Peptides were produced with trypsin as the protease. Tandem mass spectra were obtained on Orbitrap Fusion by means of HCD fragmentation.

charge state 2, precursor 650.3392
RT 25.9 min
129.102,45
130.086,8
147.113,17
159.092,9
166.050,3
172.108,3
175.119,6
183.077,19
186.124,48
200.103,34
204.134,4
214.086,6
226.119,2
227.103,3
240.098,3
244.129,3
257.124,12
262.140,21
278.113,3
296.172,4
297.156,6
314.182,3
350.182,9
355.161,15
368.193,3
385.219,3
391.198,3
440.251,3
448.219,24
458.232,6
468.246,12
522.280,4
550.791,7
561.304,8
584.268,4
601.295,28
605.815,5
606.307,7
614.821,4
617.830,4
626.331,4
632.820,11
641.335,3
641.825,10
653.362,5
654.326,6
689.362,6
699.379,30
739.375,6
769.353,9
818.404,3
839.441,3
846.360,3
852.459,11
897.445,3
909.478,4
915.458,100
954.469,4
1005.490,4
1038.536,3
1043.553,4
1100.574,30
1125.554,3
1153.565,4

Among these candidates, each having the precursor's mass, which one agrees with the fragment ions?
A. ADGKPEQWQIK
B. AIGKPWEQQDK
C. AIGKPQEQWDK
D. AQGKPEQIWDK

Candidate D, AQGKPEQIWDK. Matches among the b and y ions: 3 for A, 5 for B, 7 for C and 20 for D.

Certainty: 0.99
Peaks accounted for: 915.458 y7, 186.124 GK internal, 129.102 y1-H2O, 200.103 b2, 1100.574 y9, 448.219 y3, 262.140 y2, 183.077 b2-NH3, 147.113 y1, 355.161 PEQ internal, 257.124 b3, 468.246 PEQI internal, 852.459 b8, 641.825 precursor-NH3++, 769.353 PEQIWD internal, 159.092 imm. W, 130.086 y1-NH3, 561.304 y4, 550.791 y9++, 606.307 y10-NH3++, 458.232 y7++, 689.362 y5, 739.375 b7, 297.156 b6-H2O++, 654.326 PEQIW internal, 605.815 y10-H2O++, 1153.565 b10, 522.280 y8++, 1043.553 y8, 614.821 y10++, 818.404 y6, 172.108 a2, 1038.536 b9, 385.219 b4, 314.182 QGK internal, 240.098 b3-NH3, 897.445 y7-H2O, 244.129 y2-H2O, 368.193 b4-NH3, 641.335 precursor-H2O++, 227.103 PE internal